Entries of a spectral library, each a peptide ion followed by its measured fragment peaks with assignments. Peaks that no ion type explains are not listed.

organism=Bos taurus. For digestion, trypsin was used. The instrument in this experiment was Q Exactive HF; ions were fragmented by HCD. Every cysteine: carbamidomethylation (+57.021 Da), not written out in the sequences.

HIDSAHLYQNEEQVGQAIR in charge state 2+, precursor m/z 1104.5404
110.070 335 Imm-H
175.119 638 y1
223.155 569 a2
251.151 297 b2
348.164 193 b3-H2O
359.237 106 y3
366.176 259 b3
435.190 115 b4-H2O
453.208 108 b4
496.254 149 a5
506.235 186 b5-H2O
524.250 444 b5
544.320 198 y5
633.308 231 a6
661.306 560 b6
746.394 381 a7
771.441 214 y7
774.389 604 b7
900.493 249 y8
937.455 284 b8
979.469 289 y17++
1036.011 178 y18++
1065.516 184 b9
1095.537 267 precursor-H2O++
1096.039 830 precursor-NH3++
1143.557 435 y10
1254.625 116 y11-NH3
1271.633 501 y11
1434.704 999 y12
1529.789 125 y13-H2O
1547.783 679 y13
1684.825 585 y14
1842.917 170 y16
1843.918 215 y16 iso1
1957.972 209 y17
Estimated confidence: very high, 99%

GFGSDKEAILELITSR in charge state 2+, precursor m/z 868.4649
120.081 201 Imm-F
175.119 227 y1
177.102 280 a2
199.180 64 int(IL-CO)
205.097 200 b2
227.176 62 int(IL)
244.131 110 int(DK)
262.118 111 b3
262.151 75 y2
349.147 57 b4
363.200 168 y3
446.164 71 b5-H2O
464.175 80 b5
476.282 188 y4
589.367 262 y5
592.272 83 b6
636.877 165 y11++
703.303 147 b7-H2O
718.406 323 y6
721.313 285 b7
764.353 49 a8
766.421 198 y14++
792.348 235 b8
831.491 828 y7
859.459 205 precursor-H2O++
877.441 53 a9
905.437 197 b9
944.576 535 y8
1015.613 999 y9
1018.511 74 b10
1144.654 958 y10
1147.550 97 b11
1260.627 68 b12
1272.756 231 y11
1387.777 154 y12
1531.827 110 y14
Estimated confidence: very high, 99%

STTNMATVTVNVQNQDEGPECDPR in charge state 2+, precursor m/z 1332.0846
112.087 12 Imm-R-NH3
175.119 57 y1
189.089 12 b2
216.100 21 int(TN)
246.091 14 int(NM)
255.146 23 y2-NH3
272.172 999 y2
317.126 13 int(NMA)
347.137 24 int(TNM)
386.164 17 b4-H2O
404.177 46 b4
418.175 26 int(TNMA)
517.205 17 b5-H2O
518.197 17 b5-NH3
535.214 74 b5
547.228 40 y4
588.244 34 b6-H2O
589.238 23 b6-NH3
606.258 30 b6
689.289 51 b7-H2O
707.305 33 b7
773.321 62 y6
788.351 67 b8-H2O
830.341 144 y7
889.413 43 b9-H2O
941.367 13 y8-H2O
959.375 77 y8
1074.422 43 y9
1219.596 25 b12
1316.496 66 y11
1427.570 40 y12-NH3
1428.563 43 y12-NH3 iso1
1444.566 92 y12
1543.654 46 y13
1640.663 25 y14-NH3
1657.691 164 y14
1756.771 49 y15
1840.763 19 y16-NH3
1857.813 124 y16
1956.868 33 y17
1957.878 46 y17 iso1
Estimated confidence: very high, 99%

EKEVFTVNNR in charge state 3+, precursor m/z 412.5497
120.081 999 Imm-F
158.092 121 y1-NH3
175.119 849 y1
240.136 153 b2-H2O
289.162 140 y2
358.684 77 b6-H2O++
386.176 156 y3-NH3
387.192 109 b3
403.204 863 y3
417.222 160 b7++
468.240 244 b4-H2O
485.246 79 y4-NH3
502.272 505 y4
603.321 348 y5
633.315 107 b5
Estimated confidence: very high, 99%

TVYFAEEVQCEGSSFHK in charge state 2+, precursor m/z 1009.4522
110.070 178 Imm-H
120.080 233 Imm-F
129.101 90 y1-H2O
136.076 490 Imm-Y
147.112 140 y1
173.128 800 a2
201.123 999 b2
219.113 123 int(FA)
259.092 125 int(EE)
283.142 369 int(YF-CO)
284.169 207 y2
311.136 374 int(YF)
330.127 153 int(AEE)
364.186 607 b3
431.242 126 y3
493.237 117 b4-H2O
511.221 130 int(YFAE)
518.272 150 y4
564.272 223 b5-H2O
662.317 358 y6
693.326 115 b6-H2O
711.328 218 b6
773.359 121 y7-H2O
791.363 254 y7
840.369 209 b7
909.386 205 y15++
933.370 121 y8-H2O
934.355 133 y8-NH3
951.386 614 y8
1061.449 247 y9-H2O
1062.421 673 y9-NH3
1079.455 760 y9
1178.523 757 y10
1289.547 156 y11-H2O
1307.575 749 y11
1418.601 140 y12-H2O
1436.610 716 y12
1507.647 966 y13
1654.719 398 y14
1817.767 255 y15
Estimated confidence: very high, 99%